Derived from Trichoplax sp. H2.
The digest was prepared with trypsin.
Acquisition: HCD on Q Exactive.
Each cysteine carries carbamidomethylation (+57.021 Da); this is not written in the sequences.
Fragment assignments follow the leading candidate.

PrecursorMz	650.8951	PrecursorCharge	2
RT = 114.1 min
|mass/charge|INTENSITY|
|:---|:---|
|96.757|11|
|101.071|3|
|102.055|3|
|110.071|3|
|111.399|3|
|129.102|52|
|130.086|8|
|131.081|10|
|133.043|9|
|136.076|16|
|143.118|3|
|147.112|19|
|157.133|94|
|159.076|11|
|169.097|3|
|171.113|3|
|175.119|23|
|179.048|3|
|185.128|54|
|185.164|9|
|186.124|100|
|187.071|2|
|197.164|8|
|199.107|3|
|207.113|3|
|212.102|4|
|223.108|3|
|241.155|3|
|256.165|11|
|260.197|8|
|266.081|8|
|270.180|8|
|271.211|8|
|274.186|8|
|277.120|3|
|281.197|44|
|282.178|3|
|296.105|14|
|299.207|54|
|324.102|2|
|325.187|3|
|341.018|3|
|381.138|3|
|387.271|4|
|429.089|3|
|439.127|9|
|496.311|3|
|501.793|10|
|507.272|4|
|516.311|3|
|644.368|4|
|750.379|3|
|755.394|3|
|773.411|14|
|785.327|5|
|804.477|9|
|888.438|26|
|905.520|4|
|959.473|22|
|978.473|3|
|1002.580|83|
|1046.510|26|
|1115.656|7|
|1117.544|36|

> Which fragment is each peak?
y1 +K at 147.112, y5 at 507.272, y8 +AIL at 804.477, y9 +T at 905.520, y10 +P at 1002.580, y10^2 at 501.793, y11 +I at 1115.656, b2 +GK at 186.124, b3 +I at 299.207, y1-H2O at 129.102, y1-NH3 at 130.086, b2-NH3 at 169.097, b3-H2O at 281.197, b3-NH3 at 282.178, a3 at 271.211, internal PTAIL at 496.311

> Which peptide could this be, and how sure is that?
GKIPTAILSTTAK (confidence 99%)
Another precursor seems to contribute: AIASADEQELVR, 2+, precursor 651.34. Ions: y1 at 175.119, b2 at 185.128, b3 at 256.165, y2 at 274.186, y3 at 387.271, y4 at 516.311, y5 at 644.368, y6 at 773.411, y7 at 888.438, y8 at 959.473, y9 at 1046.510, y10 at 1117.544